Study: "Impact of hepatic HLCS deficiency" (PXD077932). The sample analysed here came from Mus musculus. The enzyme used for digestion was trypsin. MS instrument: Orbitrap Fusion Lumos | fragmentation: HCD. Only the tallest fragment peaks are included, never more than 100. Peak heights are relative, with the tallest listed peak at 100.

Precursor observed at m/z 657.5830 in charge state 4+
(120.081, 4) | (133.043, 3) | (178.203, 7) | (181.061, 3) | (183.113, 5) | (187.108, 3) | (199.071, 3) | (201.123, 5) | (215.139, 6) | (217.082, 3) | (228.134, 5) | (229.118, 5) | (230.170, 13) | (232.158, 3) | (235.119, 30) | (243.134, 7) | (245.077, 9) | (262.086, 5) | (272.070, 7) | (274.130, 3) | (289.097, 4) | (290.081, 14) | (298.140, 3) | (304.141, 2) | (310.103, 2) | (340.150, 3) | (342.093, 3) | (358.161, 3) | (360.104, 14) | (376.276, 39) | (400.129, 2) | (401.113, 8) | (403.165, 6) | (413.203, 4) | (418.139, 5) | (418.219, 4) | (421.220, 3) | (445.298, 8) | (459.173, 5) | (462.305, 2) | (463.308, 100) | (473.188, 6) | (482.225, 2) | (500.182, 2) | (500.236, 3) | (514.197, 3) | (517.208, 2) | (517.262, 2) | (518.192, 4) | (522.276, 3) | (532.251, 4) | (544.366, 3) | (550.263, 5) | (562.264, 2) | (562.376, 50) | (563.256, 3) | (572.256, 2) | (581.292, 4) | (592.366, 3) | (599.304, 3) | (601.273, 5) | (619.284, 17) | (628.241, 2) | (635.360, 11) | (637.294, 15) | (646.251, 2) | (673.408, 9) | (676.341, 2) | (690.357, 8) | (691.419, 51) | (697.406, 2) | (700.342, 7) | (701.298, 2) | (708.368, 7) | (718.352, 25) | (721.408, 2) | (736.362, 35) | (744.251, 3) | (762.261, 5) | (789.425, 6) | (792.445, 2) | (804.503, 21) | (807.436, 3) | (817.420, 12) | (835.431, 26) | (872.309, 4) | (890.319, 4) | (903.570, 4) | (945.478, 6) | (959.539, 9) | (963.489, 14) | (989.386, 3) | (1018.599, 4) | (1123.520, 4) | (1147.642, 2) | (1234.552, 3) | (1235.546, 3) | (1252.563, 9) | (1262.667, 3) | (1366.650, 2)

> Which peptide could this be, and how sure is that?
{"HPSVESVVQC[Carbamidomethyl]EIDEDVIEVSK[TMT6plex]": "confident"}

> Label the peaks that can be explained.
y2 = 463.308; y4 = 691.419; y3 = 562.376; y1 = 376.276; b7 = 736.362; b2 = 235.119; b8 = 835.431; b7-H2O = 718.352; y5 = 804.503; b6-H2O = 619.284; b6 = 637.294; internal DED = 360.104; b9 = 963.489; internal C[Carbamidomethyl]E = 290.081; whole tag = 230.170; b8-H2O = 817.420; internal DE = 245.077; y4-H2O = 673.408; b11 = 1252.563; y2-H2O = 445.298; a7 = 708.368; internal EI = 243.134; internal C[Carbamidomethyl]E-H2O = 272.070; internal EI-CO = 215.139; internal C[Carbamidomethyl]EI = 403.165; b9-H2O = 945.478; internal IDED = 473.188; internal DEDV = 459.173; internal VE-CO = 201.123; internal VE = 229.118; internal VQ = 228.134; b5 = 550.263; internal QC[Carbamidomethyl]E = 418.139; internal C[Carbamidomethyl]E-CO = 262.086; internal PSVE = 413.203; b5-H2O = 532.251; b8++ = 418.219; y6 = 903.570; internal C[Carbamidomethyl]EID = 518.192; y7 = 1018.599; b10 = 1123.520; internal QC[Carbamidomethyl] = 289.097; b11-NH3 = 1235.546; internal DED-H2O = 342.093; internal ES-H2O = 199.071; internal SV = 187.108; y9 = 1262.667; internal EID = 358.161; b4 = 421.220; y2++ = 232.158; immonium C(cam) = 133.043; a8 = 807.436; internal ES = 217.082; internal PSVES = 500.236; internal PSVESV = 599.304; b11-H2O = 1234.552; y3-H2O = 544.366; internal EID-H2O = 340.150; y8 = 1147.642; internal QC[Carbamidomethyl]E-H2O = 400.129; b3-H2O = 304.141; internal VQC[Carbamidomethyl]E = 517.208; b10++ = 562.264